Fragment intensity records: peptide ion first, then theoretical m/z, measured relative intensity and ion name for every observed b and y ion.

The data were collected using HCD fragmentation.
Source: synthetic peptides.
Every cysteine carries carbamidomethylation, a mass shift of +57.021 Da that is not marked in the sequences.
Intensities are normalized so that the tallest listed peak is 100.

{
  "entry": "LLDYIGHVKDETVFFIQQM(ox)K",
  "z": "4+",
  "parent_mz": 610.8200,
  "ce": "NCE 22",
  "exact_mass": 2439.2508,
  "peaks": [[147.113,5,"y1"],[227.175,100,"b2"],[275.636,8,"y4^2"],[332.178,9,"y5^2"],[405.713,24,"y6^2"],[422.207,10,"y3"],[479.247,29,"y7^2"],[495.265,10,"b13^3"],[544.287,11,"b14^3"],[550.265,59,"y4"],[593.310,21,"b15^3"],[618.350,11,"b5"],[631.005,10,"b16^3"],[663.349,54,"y5"],[692.859,10,"b12^2"],[716.377,13,"b18^3"],[738.701,37,"y18^3"],[742.393,54,"b13^2"],[776.396,27,"y19^3"],[810.418,50,"y6"],[815.927,60,"b14^2"],[889.462,46,"b15^2"],[957.486,13,"y7"]]
}

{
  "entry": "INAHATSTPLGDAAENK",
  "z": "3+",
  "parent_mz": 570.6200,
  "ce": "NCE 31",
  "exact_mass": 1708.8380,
  "peaks": [[131.081,10,"y2^2"],[147.113,44,"y1"],[228.134,5,"b2"],[261.156,21,"y2"],[390.198,7,"y3"],[447.227,10,"b9^2"],[457.733,83,"y9^2"],[461.235,9,"y4"],[507.267,18,"b5"],[508.256,10,"y10^2"],[532.273,22,"y5"],[532.280,22,"b11^2"],[608.315,26,"b6"],[647.299,29,"y6"],[695.347,20,"b7"],[704.321,100,"y7"],[706.344,18,"y14^2"],[796.395,34,"b8"],[817.405,36,"y8"],[914.458,27,"y9"]]
}

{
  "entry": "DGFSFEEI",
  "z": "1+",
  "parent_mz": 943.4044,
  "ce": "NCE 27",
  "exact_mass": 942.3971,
  "peaks": [[132.102,34,"y1"],[261.145,32,"y2"],[320.124,100,"b3"],[390.187,22,"y3"],[407.156,92,"b4"],[537.255,40,"y4"],[554.225,41,"b5"],[624.288,29,"y5"],[683.267,86,"b6"],[812.310,62,"b7"]]
}

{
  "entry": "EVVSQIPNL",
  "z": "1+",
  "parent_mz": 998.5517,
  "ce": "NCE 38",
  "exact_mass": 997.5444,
  "peaks": [[229.118,100,"b2"],[246.145,16,"y2"],[328.187,31,"b3"],[343.198,41,"y3"],[415.219,9,"b4"],[456.282,3,"y4"],[543.277,4,"b5"],[656.361,2,"b6"]]
}

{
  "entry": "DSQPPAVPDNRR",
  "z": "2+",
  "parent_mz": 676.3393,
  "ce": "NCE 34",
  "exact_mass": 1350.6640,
  "peaks": [[175.119,61,"y1"],[203.066,4,"b2"],[331.125,6,"b3"],[445.263,29,"y3"],[462.754,22,"y8^2"],[511.281,100,"y9^2"],[618.826,36,"y11^2"],[657.343,30,"y5"],[695.336,8,"b7"],[924.501,14,"y8"],[1021.554,24,"y9"]]
}

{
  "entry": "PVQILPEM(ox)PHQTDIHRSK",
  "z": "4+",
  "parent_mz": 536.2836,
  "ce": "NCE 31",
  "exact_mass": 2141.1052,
  "peaks": [[147.113,5,"y1"],[197.128,47,"b2"],[234.145,1,"y2"],[264.156,15,"y4^2"],[320.698,39,"y5^2"],[325.187,54,"b3"],[378.212,1,"y6^2"],[390.246,6,"y3"],[406.883,5,"y10^3"],[428.735,1,"y7^2"],[438.271,36,"b4"],[455.895,1,"y11^3"],[492.765,4,"y8^2"],[527.305,15,"y4"],[531.260,67,"y13^3"],[551.355,15,"b5"],[561.294,12,"y9^2"],[568.954,12,"y14^3"],[609.821,36,"y10^2"],[640.389,13,"y5"],[683.338,15,"y11^2"],[747.860,11,"y12^2"],[751.869,3,"b13^2"],[777.451,4,"b7"],[796.386,100,"y13^2"],[852.928,22,"y14^2"],[856.464,11,"y7"],[909.470,7,"y15^2"],[984.522,8,"y8"],[1218.634,9,"y10"]]
}

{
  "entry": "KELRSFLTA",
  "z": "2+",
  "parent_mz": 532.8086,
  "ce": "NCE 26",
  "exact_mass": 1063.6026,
  "peaks": [[191.103,60,"y2"],[258.145,2,"b2"],[304.187,3,"y3"],[371.229,1,"b3"],[381.219,5,"b6^2"],[437.761,52,"b7^2"],[451.255,1,"y4"],[488.285,100,"b8^2"],[527.330,4,"b4"],[538.287,1,"y5"],[614.362,2,"b5"],[694.388,5,"y6"],[761.430,10,"b6"],[807.472,21,"y7"],[874.515,44,"b7"],[936.515,32,"y8"],[975.562,3,"b8"]]
}

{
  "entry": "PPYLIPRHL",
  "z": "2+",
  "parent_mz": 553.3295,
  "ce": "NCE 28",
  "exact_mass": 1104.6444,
  "peaks": [[132.102,33,"y1"],[195.113,8,"b2"],[269.161,24,"y2"],[358.176,10,"b3"],[456.277,19,"y7^2"],[471.260,13,"b4"],[487.782,15,"b8^2"],[504.803,100,"y8^2"],[522.315,72,"y4"],[584.344,10,"b5"],[635.399,43,"y5"],[748.483,49,"y6"],[911.546,51,"y7"],[1008.599,63,"y8"]]
}

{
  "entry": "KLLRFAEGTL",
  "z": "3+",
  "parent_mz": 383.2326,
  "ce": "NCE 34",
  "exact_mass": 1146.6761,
  "peaks": [[132.102,100,"y1"],[233.150,6,"y2"],[242.186,3,"b2"],[256.189,1,"b4^2"],[329.724,2,"b5^2"],[365.242,9,"b6^2"],[429.763,8,"b7^2"],[458.274,13,"b8^2"],[508.798,3,"b9^2"],[511.371,3,"b4"],[658.440,1,"b5"],[729.477,2,"b6"],[858.520,4,"b7"],[915.541,15,"b8"]]
}

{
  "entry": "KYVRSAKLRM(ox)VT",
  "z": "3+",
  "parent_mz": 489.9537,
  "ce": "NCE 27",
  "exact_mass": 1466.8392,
  "peaks": [[120.066,5,"y1"],[292.166,1,"b2"],[353.206,1,"b6^2"],[382.228,1,"y6^2"],[417.253,6,"b7^2"],[473.795,2,"b8^2"],[522.270,2,"y4"],[539.313,2,"y9^2"],[551.846,1,"b9^2"],[588.848,27,"y10^2"],[625.364,2,"b10^2"],[635.354,6,"y5"],[670.379,100,"y11^2"],[674.898,8,"b11^2"],[705.404,3,"b6"],[763.449,1,"y6"],[833.499,1,"b7"],[834.487,1,"y7"]]
}

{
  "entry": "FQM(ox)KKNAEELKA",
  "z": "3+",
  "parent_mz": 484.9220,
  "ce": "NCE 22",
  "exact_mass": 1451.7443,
  "peaks": [[218.150,10,"y2"],[276.134,23,"b2"],[276.136,23,"b4^2"],[331.234,28,"y3"],[340.183,10,"b5^2"],[387.703,2,"y7^2"],[397.205,8,"b6^2"],[423.170,4,"b3"],[432.723,11,"b7^2"],[451.751,6,"y8^2"],[460.277,4,"y4"],[497.245,10,"b8^2"],[515.798,4,"y9^2"],[561.766,54,"b9^2"],[589.316,82,"y10^2"],[589.319,82,"y5"],[618.308,100,"b10^2"],[653.345,13,"y11^2"],[660.356,10,"y6"],[679.360,4,"b5"],[682.356,34,"b11^2"],[774.399,6,"y7"]]
}

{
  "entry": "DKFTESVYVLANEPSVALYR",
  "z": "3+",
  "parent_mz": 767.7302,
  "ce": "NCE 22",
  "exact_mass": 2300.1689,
  "peaks": [[175.119,5,"y1"],[244.129,5,"b2"],[338.182,7,"y2"],[403.232,37,"y7^2"],[451.266,7,"y3"],[485.729,11,"b8^2"],[522.303,10,"y4"],[524.775,8,"y9^2"],[535.264,17,"b9^2"],[560.293,4,"y10^2"],[591.806,16,"b10^2"],[616.835,11,"y11^2"],[627.324,11,"b11^2"],[684.346,4,"b12^2"],[708.404,5,"y6"],[748.867,35,"b13^2"],[805.457,100,"y7"],[807.388,11,"b7"],[934.499,12,"y8"],[970.452,17,"b8"],[1048.542,29,"y9"],[1069.520,28,"b9"],[1119.579,15,"y10"],[1182.604,7,"b10"],[1232.663,5,"y11"],[1253.641,11,"b11"],[1496.727,10,"b13"]]
}

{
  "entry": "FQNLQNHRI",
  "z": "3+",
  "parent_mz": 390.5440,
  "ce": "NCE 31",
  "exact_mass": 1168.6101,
  "peaks": [[132.102,3,"y1"],[213.135,7,"y3^2"],[270.156,7,"y4^2"],[276.134,25,"b2"],[288.203,32,"y2"],[334.185,11,"y5^2"],[390.177,10,"b3"],[390.727,17,"y6^2"],[425.262,46,"y3"],[447.749,11,"y7^2"],[503.261,47,"b4"],[539.305,100,"y4"],[667.363,86,"y5"],[780.448,23,"y6"],[894.490,10,"y7"]]
}